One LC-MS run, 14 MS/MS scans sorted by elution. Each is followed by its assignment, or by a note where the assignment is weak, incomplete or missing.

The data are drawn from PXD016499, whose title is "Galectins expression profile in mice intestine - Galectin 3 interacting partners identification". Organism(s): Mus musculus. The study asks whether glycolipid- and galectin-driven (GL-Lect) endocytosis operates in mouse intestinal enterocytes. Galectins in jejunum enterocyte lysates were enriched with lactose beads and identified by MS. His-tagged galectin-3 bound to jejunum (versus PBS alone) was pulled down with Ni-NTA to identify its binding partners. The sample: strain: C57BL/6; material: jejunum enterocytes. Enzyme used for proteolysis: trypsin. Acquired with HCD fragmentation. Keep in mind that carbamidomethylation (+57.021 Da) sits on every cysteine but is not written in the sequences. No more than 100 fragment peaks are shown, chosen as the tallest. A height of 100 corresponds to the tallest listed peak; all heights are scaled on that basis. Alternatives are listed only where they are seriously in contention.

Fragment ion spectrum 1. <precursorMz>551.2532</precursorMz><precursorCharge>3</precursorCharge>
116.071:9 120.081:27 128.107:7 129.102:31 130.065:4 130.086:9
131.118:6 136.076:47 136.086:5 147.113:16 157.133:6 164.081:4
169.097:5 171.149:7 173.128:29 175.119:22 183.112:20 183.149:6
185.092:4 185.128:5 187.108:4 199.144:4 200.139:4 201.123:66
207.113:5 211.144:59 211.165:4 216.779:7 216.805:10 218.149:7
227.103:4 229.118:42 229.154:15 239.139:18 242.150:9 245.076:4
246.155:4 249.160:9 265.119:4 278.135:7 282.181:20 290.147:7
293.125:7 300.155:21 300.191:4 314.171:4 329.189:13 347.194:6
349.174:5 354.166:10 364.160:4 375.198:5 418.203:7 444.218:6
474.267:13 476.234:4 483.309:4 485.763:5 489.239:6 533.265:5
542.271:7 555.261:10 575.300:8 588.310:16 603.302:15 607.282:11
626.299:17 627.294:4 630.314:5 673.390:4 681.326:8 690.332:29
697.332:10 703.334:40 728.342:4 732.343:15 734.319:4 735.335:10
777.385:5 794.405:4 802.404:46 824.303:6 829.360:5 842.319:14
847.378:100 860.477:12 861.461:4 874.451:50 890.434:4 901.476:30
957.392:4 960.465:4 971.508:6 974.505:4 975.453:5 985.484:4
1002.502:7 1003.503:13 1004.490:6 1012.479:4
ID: (+26.02)-HEAFESDLAAHQDR
Probability: 0.40
Lower-ranked matches: -
Peak annotations: immonium F 120.081 | a1 136.086 | b1 164.081 | y1 175.119 | y4 2+ 278.135 | y2 290.147 | b2 293.125 | y6 2+ 349.174 | b3 364.160 | y3 418.203 | y4 555.261 | y5 626.299 | y6 697.332 | y9 1012.479

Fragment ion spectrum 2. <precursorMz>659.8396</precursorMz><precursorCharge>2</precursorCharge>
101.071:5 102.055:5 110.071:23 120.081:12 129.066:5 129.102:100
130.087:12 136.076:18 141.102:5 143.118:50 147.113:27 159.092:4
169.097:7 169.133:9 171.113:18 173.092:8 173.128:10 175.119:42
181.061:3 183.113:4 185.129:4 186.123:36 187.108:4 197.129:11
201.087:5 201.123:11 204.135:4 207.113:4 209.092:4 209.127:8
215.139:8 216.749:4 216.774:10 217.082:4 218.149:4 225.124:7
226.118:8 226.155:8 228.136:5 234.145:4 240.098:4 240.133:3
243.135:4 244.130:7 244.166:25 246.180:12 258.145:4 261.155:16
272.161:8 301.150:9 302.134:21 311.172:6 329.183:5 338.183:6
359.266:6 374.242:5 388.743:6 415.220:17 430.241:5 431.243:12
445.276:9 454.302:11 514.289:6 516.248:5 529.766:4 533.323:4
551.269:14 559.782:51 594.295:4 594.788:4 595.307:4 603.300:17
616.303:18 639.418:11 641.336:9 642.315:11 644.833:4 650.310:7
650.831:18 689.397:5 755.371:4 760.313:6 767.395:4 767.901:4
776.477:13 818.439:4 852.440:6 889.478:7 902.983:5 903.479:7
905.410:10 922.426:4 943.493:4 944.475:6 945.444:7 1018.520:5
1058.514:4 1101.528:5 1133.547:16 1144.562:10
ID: GKN(+0.98)EAEMLAINK
Probability: 0.99
Lower-ranked matches: -
Calculated mass: 1317.6599 Da
Mass error: +3.6 ppm
Backbone bonds with an ion: 9 of 11
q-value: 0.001
Residues the ladder does not order: G1-K2, M7-L8
Peak annotations: immonium E 102.055 | y1-H2O 129.102 | y1-NH3 130.087 | y1 147.113 | b2-NH3 169.097 | b2 186.123 | y2-NH3 244.130 | y2 261.155 | b3 301.150 | y3 374.242 | y4 445.276 | b10 2+ 529.766 | prec-H2O 2+ 650.831 | y6 689.397 | y7 818.439 | y8 889.478 | b9 945.444 | y9 1018.520 | b10 1058.514 | y10 1133.547

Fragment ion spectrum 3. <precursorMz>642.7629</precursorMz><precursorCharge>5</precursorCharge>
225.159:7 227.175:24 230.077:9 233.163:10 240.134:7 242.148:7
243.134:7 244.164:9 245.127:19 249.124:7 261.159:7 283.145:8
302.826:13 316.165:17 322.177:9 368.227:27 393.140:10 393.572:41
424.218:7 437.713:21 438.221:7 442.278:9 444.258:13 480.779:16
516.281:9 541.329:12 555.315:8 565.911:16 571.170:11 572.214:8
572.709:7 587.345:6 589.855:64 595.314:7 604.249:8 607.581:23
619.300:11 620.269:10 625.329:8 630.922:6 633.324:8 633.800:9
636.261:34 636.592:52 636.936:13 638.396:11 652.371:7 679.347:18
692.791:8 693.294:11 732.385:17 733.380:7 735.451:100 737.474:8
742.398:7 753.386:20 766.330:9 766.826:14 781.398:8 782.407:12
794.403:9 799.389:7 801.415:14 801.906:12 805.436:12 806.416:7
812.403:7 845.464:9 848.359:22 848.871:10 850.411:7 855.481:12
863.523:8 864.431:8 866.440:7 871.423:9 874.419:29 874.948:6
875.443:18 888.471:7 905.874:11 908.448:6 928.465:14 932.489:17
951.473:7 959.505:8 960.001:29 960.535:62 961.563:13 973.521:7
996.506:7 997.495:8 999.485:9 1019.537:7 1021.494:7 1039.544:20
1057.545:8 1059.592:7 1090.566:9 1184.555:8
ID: GSLVHVKDTDIAVHT(+27.99)FLGIPFAKPPVGPLR
Probability: 0.10
Lower-ranked matches: GSLVHVKDT(+27.99)DIAVHTFLGIPFAKPPVGPLR - 0.10; GS(+27.99)LVHVKDTDIAVHTFLGIPFAKPPVGPLR - 0.10
Localization is not certain.
Peak annotations (best match): b3-H2O 240.134 | int PFA 316.165 | y7 2+ 368.227 | y11 3+ 393.572 | y4 442.278 | int PFAK 444.258 | y10 2+ 541.329 | y11 2+ 589.855 | y6 638.396 | y7 735.451 | b15 2+ 801.415 | b16-NH3 2+ 866.440 | b16 2+ 874.948 | b18 2+ 960.001

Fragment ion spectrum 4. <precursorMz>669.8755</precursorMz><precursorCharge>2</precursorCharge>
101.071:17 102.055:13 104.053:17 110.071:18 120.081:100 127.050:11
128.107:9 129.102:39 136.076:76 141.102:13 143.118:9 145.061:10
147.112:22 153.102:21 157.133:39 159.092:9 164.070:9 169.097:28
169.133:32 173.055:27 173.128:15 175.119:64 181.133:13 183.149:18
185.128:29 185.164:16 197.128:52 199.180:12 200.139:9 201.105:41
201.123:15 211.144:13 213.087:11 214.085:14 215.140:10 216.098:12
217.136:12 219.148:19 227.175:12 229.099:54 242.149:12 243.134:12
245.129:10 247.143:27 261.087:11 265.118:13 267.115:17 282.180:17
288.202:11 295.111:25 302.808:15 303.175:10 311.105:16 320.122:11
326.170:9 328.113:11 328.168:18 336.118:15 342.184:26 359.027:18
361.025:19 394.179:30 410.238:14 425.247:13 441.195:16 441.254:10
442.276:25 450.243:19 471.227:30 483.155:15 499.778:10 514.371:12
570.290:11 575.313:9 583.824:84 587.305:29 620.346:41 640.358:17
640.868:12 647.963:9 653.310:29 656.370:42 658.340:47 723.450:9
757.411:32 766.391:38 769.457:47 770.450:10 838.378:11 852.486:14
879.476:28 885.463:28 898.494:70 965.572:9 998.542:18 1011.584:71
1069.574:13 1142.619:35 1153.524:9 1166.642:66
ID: VPMLELS(+27.99)VPGIR
Probability: 0.90
Lower-ranked matches: -
Calculated mass: 1337.7377 Da
Mass error: -0.9 ppm
Backbone bonds with an ion: 9 of 11
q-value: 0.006
Residues the ladder does not order: S7-V8, P9-G10
Peak annotations: immonium E 102.055 | immonium M 104.053 | a2 169.133 | y1 175.119 | b2 197.128 | y2 288.202 | b3 328.168 | int PML 342.184 | y4-NH3 425.247 | b4 441.254 | y4 442.276 | int PMLE 471.227 | b5 570.290 | y11 2+ 620.346 | y6 656.370 | y7 769.457 | y8 898.494 | y9 1011.584 | y10 1142.619

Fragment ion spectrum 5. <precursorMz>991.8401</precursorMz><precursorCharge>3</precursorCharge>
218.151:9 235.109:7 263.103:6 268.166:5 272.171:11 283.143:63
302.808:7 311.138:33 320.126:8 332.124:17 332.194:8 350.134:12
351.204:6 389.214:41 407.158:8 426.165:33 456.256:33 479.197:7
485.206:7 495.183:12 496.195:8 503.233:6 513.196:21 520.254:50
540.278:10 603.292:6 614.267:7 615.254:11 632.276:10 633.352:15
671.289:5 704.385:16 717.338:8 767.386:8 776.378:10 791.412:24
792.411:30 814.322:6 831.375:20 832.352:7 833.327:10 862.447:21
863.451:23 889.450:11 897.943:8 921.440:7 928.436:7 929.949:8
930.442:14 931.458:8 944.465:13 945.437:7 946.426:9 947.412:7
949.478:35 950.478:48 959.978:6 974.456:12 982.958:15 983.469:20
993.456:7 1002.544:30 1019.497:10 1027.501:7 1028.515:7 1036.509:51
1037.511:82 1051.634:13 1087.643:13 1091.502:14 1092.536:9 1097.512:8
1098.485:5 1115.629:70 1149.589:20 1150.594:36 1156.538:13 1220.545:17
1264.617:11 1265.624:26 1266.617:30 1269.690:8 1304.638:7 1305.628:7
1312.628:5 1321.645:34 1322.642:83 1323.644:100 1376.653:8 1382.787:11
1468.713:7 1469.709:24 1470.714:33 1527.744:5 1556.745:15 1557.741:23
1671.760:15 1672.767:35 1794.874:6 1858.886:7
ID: RVPFM(+15.99)ELIIPGITNGVEMLNNM(+31.99)PSPR
Probability: 0.20
Lower-ranked matches: RVPFM(+15.99)ELIIPGITNGVEM(+31.99)LNNMPSPR - 0.15
Localization is not certain.
Peak annotations (best match): y2 272.171 | y4 456.256 | b6 776.378 | b7 889.450 | y17-NH3 2+ 921.440 | y17 2+ 929.949 | b8 1002.544 | b9-CH4SO 1051.634 | y9 1091.502 | b9 1115.629 | y10 1220.545 | b11 1269.690 | y12 1376.653 | b12 1382.787 | y17 1858.886

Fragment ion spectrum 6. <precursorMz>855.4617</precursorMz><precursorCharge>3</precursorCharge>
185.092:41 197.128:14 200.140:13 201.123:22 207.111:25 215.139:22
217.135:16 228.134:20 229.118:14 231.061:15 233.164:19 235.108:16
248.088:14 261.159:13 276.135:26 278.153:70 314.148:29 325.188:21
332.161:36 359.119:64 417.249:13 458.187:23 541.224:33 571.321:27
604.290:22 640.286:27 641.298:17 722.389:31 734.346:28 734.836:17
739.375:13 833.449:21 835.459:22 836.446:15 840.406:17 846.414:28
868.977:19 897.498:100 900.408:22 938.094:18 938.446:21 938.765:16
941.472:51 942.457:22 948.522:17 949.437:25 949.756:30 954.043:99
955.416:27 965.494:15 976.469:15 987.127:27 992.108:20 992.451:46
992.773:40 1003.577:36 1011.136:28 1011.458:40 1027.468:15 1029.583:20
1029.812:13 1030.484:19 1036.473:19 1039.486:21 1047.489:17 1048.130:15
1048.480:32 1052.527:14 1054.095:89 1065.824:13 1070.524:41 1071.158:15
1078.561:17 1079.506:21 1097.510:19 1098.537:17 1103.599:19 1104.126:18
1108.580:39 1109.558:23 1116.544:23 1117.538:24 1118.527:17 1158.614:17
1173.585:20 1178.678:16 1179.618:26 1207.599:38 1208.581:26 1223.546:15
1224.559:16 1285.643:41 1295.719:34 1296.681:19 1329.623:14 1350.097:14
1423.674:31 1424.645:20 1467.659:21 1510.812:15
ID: DDQVTVIGAGVTLHEALAAAESLKK(+27.99)
Probability: 0.25
Lower-ranked matches: DDQVTVIGAGVTLHEALAAAES(+27.99)LKK - 0.10
Localization is not certain.
Peak annotations (best match): int AGV 228.134 | b2 231.061 | b3 359.119 | b4 458.187 | b5-H2O 541.224 | b6-H2O 640.286 | y16 2+ 833.449 | y17 2+ 868.977 | y18 2+ 897.498 | b10-H2O 938.446 | y19 2+ 954.043 | y20 2+ 1003.577 | y10 1029.583 | y21 2+ 1054.095 | y11 1158.614 | y12 1295.719

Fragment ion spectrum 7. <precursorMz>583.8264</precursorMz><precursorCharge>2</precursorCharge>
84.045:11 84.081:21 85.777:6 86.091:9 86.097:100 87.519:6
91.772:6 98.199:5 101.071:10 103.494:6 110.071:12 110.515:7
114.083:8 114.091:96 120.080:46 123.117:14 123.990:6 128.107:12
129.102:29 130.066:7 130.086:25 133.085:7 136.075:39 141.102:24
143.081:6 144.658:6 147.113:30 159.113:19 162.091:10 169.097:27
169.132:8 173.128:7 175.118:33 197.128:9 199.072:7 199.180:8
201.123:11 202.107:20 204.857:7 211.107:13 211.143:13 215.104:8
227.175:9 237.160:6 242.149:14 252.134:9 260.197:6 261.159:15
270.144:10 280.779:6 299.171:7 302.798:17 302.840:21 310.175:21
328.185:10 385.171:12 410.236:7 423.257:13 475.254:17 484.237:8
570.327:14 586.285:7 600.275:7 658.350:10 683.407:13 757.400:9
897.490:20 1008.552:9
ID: (+42.01)-VQDVLFLYK
Probability: 0.90
Lower-ranked matches: -
Calculated mass: 1165.6383 Da
Mass error: -0.1 ppm
Backbone bonds with an ion: 7 of 8
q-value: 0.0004
Residues the ladder does not order: V1-Q2
Peak annotations: immonium Q-NH3 84.045 | immonium K-NH3 84.081 | immonium L/I 86.097 | immonium Q 101.071 | a1 114.091 | immonium F 120.080 | y1-H2O 129.102 | y1-NH3 130.086 | immonium Y 136.075 | y1 147.113 | int DV 215.104 | a2 242.149 | b2-H2O 252.134 | int LF 261.159 | b2 270.144 | y2 310.175 | int DVL 328.185 | b3 385.171 | y3 423.257 | int DVLF 475.254 | b4 484.237 | y4 570.327 | y5 683.407

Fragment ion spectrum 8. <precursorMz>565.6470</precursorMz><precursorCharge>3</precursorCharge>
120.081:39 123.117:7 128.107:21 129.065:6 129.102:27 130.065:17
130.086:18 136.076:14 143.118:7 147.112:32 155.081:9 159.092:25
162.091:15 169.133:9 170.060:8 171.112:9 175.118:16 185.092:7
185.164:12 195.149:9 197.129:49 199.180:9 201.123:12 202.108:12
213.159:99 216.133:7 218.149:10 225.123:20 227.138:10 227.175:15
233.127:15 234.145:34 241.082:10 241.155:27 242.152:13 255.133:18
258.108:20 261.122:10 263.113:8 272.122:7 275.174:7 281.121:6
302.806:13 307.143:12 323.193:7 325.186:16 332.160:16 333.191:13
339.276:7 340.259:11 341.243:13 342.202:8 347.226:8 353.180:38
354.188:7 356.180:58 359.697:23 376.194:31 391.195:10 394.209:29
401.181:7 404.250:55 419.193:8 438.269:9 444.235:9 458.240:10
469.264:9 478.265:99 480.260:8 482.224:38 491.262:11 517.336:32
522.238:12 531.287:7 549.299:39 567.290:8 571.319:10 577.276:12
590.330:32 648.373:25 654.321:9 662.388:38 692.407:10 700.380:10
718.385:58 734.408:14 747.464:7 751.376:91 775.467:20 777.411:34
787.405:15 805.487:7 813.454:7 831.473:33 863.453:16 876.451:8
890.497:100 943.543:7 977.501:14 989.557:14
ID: (+42.01)-THLPVQLLPSSFWK
Probability: 0.85
Lower-ranked matches: -
Calculated mass: 1693.9192 Da
Mass error: -0.0 ppm
Backbone bonds with an ion: 12 of 13
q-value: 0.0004
Residues the ladder does not order: T1-H2
Peak annotations: immonium F 120.081 | y1-H2O 129.102 | y1-NH3 130.086 | y1 147.112 | immonium W 159.092 | b2-H2O 263.113 | int PSS 272.122 | b2 281.121 | int PVQ 325.186 | y2 333.191 | b6 2+ 359.697 | y6 2+ 376.194 | b3 394.209 | int PSSF 419.193 | int LPVQ 438.269 | y3 480.260 | b4 491.262 | y4 567.290 | b5 590.330 | y5 654.321 | b6-H2O 700.380 | b6 718.385 | y6 751.376 | b7-H2O 813.454 | b7 831.473

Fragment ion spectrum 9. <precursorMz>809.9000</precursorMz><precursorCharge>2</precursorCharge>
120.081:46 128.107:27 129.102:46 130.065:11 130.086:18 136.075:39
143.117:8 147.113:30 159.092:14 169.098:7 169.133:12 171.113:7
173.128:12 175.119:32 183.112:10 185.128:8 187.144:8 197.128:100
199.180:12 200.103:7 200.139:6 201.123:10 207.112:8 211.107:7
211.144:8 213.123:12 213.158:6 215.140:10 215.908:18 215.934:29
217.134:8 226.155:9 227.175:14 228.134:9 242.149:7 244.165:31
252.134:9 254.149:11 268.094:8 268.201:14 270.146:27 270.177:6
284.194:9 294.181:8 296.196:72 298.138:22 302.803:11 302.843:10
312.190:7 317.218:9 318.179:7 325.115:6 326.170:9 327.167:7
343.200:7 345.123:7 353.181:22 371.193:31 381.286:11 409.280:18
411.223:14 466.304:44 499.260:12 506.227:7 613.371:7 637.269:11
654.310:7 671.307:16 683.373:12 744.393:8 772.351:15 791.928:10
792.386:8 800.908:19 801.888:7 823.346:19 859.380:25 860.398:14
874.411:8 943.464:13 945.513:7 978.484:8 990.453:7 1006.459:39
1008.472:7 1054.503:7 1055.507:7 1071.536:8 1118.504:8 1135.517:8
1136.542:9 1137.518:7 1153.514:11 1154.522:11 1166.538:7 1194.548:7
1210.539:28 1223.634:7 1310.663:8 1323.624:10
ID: (+42.01)-INTLQAIWMM(+15.99)DPK
Probability: 0.85
Lower-ranked matches: -
Calculated mass: 1617.7895 Da
Mass error: -2.5 ppm
Backbone bonds with an ion: 9 of 12
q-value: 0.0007
Residues the ladder does not order: I1-N2, Q5-A6, M10-D11
Peak annotations: a1 128.107 | y1-H2O 129.102 | y1-NH3 130.086 | y1 147.113 | immonium W 159.092 | y2-H2O 226.155 | a2 242.149 | y2 244.165 | b2-H2O 252.134 | b2 270.146 | a3 343.200 | b3-H2O 353.181 | b3 371.193 | y4 506.227 | y5 637.269 | b6 683.373 | y6 823.346 | y8-CH4SO 943.464 | y8-NH3 990.453 | y9-CH4SO 1071.536 | y9-NH3 1118.504 | y9 1135.517

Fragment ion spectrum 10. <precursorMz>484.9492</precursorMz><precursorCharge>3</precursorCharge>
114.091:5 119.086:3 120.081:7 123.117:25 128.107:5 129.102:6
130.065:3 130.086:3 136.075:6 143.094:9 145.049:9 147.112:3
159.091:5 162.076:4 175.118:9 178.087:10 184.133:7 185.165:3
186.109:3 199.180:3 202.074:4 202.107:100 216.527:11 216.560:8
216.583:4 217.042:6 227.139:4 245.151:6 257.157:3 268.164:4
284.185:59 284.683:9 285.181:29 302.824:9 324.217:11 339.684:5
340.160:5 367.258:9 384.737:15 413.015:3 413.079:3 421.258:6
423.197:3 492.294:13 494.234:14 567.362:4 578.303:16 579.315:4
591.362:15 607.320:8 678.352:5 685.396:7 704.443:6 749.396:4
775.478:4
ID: (+26.02)-AGAGGPGLAALVAFVR
Probability: 0.85
Lower-ranked matches: -
Calculated mass: 1451.8249 Da
Mass error: +0.6 ppm
Backbone bonds with an ion: 9 of 15
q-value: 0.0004
Residues the ladder does not order: A1-G5, P6-G7, F14-V15
Peak annotations: immonium F 120.081 | y1 175.118 | y2-NH3 257.157 | b5 340.160 | y3 421.258 | y4 492.294 | b7 494.234 | y5 591.362 | b8 607.320 | b9 678.352 | y6 704.443 | b10 749.396 | y7 775.478

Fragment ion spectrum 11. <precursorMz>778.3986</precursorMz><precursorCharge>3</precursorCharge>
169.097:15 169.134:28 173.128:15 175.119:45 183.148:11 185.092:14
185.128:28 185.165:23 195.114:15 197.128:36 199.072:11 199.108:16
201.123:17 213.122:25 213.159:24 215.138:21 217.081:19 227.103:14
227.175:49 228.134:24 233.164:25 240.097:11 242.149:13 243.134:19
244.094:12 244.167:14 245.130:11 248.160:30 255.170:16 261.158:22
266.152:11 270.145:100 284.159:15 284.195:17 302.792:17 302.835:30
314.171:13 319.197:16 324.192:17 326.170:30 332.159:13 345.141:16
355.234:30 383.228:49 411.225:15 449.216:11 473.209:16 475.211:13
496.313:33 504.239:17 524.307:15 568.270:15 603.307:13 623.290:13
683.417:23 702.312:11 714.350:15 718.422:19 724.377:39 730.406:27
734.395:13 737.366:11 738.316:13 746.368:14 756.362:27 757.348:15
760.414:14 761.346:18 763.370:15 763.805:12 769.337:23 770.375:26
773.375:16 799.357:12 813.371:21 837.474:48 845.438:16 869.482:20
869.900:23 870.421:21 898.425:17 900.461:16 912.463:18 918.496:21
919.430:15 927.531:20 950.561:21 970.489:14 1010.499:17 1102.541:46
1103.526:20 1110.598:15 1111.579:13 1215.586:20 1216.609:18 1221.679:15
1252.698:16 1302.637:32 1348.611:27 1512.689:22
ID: (+42.01)-VAGLLVLNYSNDYNHWLATK
Probability: 0.85
Lower-ranked matches: -
Calculated mass: 2332.1852 Da
Mass error: -4.8 ppm
Backbone bonds with an ion: 10 of 19
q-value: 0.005
Residues the ladder does not order: V1-A2, S10-L17, T19-K20
Peak annotations: a2 185.128 | b2-H2O 195.114 | b2 213.122 | a3 242.149 | y2 248.160 | b3 270.145 | int GLL 284.195 | y3 319.197 | a4 355.234 | b4 383.228 | b5 496.313 | y12 2+ 756.362 | y13 2+ 813.371 | y14 2+ 869.900 | y15 2+ 919.430 | y11 1348.611

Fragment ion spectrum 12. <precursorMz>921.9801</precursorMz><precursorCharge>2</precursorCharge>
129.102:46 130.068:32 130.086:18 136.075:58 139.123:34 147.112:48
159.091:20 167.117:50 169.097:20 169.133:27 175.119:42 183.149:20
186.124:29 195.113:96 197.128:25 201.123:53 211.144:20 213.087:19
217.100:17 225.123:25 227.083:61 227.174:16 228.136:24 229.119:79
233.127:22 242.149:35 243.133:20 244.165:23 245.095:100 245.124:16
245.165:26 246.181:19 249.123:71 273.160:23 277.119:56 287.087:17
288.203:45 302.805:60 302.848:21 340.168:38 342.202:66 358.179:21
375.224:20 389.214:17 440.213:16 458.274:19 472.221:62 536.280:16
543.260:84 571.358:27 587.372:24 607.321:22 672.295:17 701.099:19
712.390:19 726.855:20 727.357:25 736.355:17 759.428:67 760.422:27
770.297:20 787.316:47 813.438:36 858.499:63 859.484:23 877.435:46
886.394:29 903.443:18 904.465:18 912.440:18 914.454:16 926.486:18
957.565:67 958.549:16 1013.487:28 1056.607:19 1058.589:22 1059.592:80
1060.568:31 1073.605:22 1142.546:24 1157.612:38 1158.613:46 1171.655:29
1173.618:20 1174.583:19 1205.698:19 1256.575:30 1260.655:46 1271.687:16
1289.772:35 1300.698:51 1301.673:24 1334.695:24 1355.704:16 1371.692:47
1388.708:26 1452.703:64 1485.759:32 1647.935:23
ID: (+26.02)-MSINAEDVVVGDLVEVK
Probability: 0.90
Lower-ranked matches: -
Calculated mass: 1841.9445 Da
Mass error: +0.6 ppm
Backbone bonds with an ion: 13 of 16
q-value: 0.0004
Residues the ladder does not order: M1-S2, G11-D12, L13-V14
Peak annotations: y1-H2O 129.102 | a1 130.068 | y1-NH3 130.086 | y1 147.112 | a2 217.100 | b2-H2O 227.083 | b2 245.095 | y2 246.181 | b3-H2O 340.168 | int LVE 342.202 | b3 358.179 | y3 375.224 | b4 472.221 | b5 543.260 | y5 587.372 | b6 672.295 | y7 759.428 | b7-NH3 770.297 | b7 787.316 | y8 858.499 | b8 886.394 | y9 957.565 | y11 1171.655 | b12 1256.575 | y12 1300.698 | y14 1485.759

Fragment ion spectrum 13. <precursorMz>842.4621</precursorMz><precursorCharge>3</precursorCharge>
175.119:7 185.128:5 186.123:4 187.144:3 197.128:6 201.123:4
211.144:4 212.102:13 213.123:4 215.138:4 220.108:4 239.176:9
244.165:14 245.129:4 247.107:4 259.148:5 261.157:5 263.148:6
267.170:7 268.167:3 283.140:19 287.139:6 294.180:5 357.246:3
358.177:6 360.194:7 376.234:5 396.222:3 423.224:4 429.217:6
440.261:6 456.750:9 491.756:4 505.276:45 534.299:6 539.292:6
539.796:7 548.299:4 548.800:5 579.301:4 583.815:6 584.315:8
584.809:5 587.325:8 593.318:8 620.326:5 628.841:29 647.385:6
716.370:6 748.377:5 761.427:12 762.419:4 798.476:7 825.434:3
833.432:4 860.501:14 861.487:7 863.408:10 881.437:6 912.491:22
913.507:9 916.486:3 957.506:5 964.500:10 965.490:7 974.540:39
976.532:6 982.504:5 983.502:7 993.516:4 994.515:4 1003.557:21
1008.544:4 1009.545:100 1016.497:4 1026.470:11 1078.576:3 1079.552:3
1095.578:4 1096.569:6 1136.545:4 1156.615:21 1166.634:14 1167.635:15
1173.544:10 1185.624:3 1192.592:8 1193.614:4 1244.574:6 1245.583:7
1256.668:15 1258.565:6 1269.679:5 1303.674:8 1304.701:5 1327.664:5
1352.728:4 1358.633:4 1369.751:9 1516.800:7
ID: (+26.02)-VHLTGINVNPNALFPPVEFPAPR
Probability: 0.55
Lower-ranked matches: -
Peak annotations: y1 175.119 | int AL 185.128 | int LT-CO 187.144 | int PV 197.128 | int NP 212.102 | int LT 215.138 | int FP 245.129 | int LF 261.157 | b2 263.148 | int PNA 283.140 | int PPV 294.180 | b3 376.234 | int PNAL 396.222 | int PPVE 423.224 | y4 440.261 | y8 2+ 456.750 | y9 2+ 505.276 | b5 534.299 | b11-H2O 2+ 584.315 | b11-NH3 2+ 584.809 | y5 587.325 | b11 2+ 593.318 | b12-NH3 2+ 620.326 | b12 2+ 628.841 | b6 647.385 | y6 716.370 | b7 761.427 | y15 2+ 833.432 | b8 860.501 | y8 912.491 | b9-NH3 957.506 | b9 974.540 | y9 1009.545 | y10 1156.615 | b11-H2O 1167.635 | b11 1185.624 | b12 1256.668 | y11 1269.679 | b13-NH3 1352.728 | b13 1369.751 | b14 1516.800

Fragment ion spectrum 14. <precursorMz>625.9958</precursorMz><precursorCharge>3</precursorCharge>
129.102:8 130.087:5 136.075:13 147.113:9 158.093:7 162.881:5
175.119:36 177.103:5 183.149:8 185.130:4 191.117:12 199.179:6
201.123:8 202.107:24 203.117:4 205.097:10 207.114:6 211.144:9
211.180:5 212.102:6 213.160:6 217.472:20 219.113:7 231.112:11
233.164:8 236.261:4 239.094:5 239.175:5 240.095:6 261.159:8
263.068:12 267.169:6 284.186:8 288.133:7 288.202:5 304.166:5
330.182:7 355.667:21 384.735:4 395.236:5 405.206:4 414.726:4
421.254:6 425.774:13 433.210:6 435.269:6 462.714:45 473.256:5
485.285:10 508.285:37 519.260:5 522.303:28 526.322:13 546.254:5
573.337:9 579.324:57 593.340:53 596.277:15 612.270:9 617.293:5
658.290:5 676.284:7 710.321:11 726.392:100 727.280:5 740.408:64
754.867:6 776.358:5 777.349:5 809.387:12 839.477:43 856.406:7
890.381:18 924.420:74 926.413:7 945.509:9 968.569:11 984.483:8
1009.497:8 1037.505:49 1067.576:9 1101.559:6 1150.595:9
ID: (+26.02)-FGVEHNVDIIFASFVR
Probability: 0.55
Lower-ranked matches: -
Peak annotations: y1-NH3 158.093 | y1 175.119 | int FA-CO 191.117 | a2 203.117 | int FA 219.113 | b2 231.112 | int IF-CO 233.164 | int IF 261.159 | b3 330.182 | b6 2+ 355.667 | b7 2+ 405.206 | y3 421.254 | b8 2+ 462.714 | y4 508.285 | b9 2+ 519.260 | y5 579.324 | b5 596.277 | b6 710.321 | y6 726.392 | b7 809.387 | y7 839.477 | b8 924.420 | b9 1037.505 | y9 1067.576 | b10 1150.595